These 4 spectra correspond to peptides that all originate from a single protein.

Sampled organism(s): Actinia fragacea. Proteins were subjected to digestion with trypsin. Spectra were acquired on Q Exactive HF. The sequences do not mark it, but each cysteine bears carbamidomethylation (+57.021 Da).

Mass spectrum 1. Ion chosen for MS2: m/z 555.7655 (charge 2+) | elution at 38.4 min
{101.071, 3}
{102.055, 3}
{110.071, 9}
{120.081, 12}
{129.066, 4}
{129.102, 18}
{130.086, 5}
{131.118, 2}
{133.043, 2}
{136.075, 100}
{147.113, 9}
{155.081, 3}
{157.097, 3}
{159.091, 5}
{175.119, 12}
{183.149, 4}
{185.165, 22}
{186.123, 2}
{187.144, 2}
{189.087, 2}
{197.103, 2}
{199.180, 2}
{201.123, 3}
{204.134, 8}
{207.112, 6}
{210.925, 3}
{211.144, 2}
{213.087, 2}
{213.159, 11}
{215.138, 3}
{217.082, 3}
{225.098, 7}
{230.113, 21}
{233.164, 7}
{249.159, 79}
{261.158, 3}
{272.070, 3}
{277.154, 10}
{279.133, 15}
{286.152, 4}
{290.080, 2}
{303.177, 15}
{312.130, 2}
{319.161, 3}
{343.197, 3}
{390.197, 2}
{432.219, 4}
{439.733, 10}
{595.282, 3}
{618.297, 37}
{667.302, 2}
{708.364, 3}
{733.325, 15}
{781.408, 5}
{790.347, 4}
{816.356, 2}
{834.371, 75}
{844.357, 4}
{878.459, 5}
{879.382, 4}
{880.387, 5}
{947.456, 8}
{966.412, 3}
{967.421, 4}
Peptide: YITDWEQR (prob. 99%)
Explained peaks: 175.119 y1 | 303.177 y2 | 432.219 y3 | 618.297 y4 | 733.325 y5 | 834.371 y6 | 947.456 y7 | 277.154 b2 | 286.152 y2-NH3 | 816.356 y6-H2O | 249.159 a2 | 187.144 internal IT-CO | 189.087 internal TD-CO | 215.138 internal IT | 217.082 internal TD | 101.071 imm(Q) | 102.055 imm(E) | 136.075 imm(Y) | 159.091 imm(W)

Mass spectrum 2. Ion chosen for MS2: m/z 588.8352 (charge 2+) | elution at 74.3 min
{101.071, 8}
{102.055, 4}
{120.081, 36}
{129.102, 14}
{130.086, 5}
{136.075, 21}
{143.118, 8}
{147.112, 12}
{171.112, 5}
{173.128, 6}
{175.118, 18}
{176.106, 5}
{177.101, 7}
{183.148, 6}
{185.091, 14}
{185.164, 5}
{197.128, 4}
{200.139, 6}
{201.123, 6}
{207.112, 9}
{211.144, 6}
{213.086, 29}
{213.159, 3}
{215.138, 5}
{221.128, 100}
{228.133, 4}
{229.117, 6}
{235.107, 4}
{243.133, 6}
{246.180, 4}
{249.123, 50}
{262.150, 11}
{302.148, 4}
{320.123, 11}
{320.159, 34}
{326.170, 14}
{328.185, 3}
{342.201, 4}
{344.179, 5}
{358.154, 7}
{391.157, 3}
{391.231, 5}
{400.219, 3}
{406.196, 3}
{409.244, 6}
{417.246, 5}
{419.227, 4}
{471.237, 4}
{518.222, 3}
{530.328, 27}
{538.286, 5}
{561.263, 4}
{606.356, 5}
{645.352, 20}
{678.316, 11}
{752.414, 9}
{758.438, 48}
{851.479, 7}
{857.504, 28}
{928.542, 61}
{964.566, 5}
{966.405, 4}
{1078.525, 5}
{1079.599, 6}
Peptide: TFAVIDILER (prob. 99%)
Explained peaks: 175.118 y1 | 417.246 y3 | 530.328 y4 | 645.352 y5 | 758.438 y6 | 857.504 y7 | 928.542 y8 | 249.123 b2 | 320.159 b3 | 419.227 b4 | 400.219 y3-NH3 | 302.148 b3-H2O | 221.128 a2 | 391.231 a4 | 143.118 internal AV-CO | 171.112 internal AV | 185.164 internal VI-CO | 201.123 internal ID-CO | 213.159 internal VI | 215.138 internal LE-CO | 229.117 internal ID | 243.133 internal LE | 328.185 internal VID | 342.201 internal IDI | 102.055 imm(E) | 120.081 imm(F)

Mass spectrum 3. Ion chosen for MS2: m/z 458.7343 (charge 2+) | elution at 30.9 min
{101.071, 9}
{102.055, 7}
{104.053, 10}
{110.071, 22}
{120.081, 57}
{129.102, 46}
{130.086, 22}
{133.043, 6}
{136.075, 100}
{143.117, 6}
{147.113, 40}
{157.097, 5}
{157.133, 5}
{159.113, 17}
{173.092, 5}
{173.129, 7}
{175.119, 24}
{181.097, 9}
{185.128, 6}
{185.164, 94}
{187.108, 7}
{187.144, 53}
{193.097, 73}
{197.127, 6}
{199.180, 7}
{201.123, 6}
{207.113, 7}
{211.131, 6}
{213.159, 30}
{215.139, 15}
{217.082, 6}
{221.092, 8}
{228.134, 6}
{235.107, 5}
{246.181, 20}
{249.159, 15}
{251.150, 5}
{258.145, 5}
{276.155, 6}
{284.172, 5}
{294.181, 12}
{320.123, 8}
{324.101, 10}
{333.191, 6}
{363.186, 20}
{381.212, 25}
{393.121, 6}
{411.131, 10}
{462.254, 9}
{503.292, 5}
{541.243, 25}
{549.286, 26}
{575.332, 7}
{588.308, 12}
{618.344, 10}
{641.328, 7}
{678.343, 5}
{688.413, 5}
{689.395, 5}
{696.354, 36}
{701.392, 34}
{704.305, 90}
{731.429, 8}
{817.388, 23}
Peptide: VIYCSFK (prob. 99%)
Explained peaks: 147.113 y1 | 294.181 y2 | 381.212 y3 | 541.243 y4 | 704.305 y5 | 817.388 y6 | 213.159 b2 | 129.102 y1-H2O | 130.086 y1-NH3 | 185.164 a2 | 207.113 internal SF-CO | 235.107 internal SF | 324.101 internal YC | 393.121 internal YCS-H2O | 411.131 internal YCS | 120.081 imm(F) | 133.043 imm(C(cam)) | 136.075 imm(Y)

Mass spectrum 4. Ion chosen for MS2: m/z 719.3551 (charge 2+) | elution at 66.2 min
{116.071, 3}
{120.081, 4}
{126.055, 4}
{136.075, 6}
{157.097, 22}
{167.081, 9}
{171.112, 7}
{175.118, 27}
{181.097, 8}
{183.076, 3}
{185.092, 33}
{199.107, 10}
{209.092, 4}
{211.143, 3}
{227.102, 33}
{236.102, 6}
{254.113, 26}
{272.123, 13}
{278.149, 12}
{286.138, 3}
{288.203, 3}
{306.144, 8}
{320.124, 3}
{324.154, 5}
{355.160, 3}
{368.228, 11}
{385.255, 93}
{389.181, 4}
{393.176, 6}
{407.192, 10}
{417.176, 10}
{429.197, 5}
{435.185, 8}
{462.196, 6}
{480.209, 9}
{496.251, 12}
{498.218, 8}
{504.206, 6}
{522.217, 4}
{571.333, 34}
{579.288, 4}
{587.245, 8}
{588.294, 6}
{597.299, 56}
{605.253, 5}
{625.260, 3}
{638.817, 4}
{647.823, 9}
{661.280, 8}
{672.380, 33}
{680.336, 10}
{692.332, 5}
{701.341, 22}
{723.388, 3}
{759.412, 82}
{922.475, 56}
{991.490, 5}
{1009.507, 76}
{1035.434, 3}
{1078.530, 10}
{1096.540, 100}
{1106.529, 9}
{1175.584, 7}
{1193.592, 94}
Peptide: [Acetyl]-TTPSSYSTWPIR (prob. 99%)
Explained peaks: 175.118 y1 | 288.203 y2 | 385.255 y3 | 571.333 y4 | 672.380 y5 | 759.412 y6 | 922.475 y7 | 1009.507 y8 | 1096.540 y9 | 1193.592 y10 | 597.299 y10++ | 647.823 y11++ | 429.197 b4 | 368.228 y3-NH3 | 991.490 y8-H2O | 496.251 y8-H2O++ | 1078.530 y9-H2O | 1175.584 y10-H2O | 588.294 y10-H2O++ | 638.817 y11-H2O++ | 227.102 b2-H2O | 324.154 b3-H2O | 498.218 b5-H2O | 661.280 b6-H2O | 1035.434 b9-H2O | 116.071 a1 | 157.097 internal PS-CO | 167.081 internal PS-H2O | 171.112 internal TP-CO | 181.097 internal TP-H2O | 185.092 internal PS | 199.107 internal TP | 211.143 internal PI | 254.113 internal PSS-H2O | 272.123 internal PSS | 286.138 internal TPS | 435.185 internal PSSY | 522.217 internal PSSYS | 136.075 imm(Y)

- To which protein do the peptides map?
  Uncharacterized protein LOC116306451 (LOC116306451, A0A6P8J2T4, Actinia tenebrosa).

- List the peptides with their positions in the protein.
  TTPSSYSTWPIR (2-13), YITDWEQR (99-106), TFAVIDILER (112-121), VIYCSFK (127-133).

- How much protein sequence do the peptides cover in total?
  The protein has 287 residues and they cover 37 of them (13%).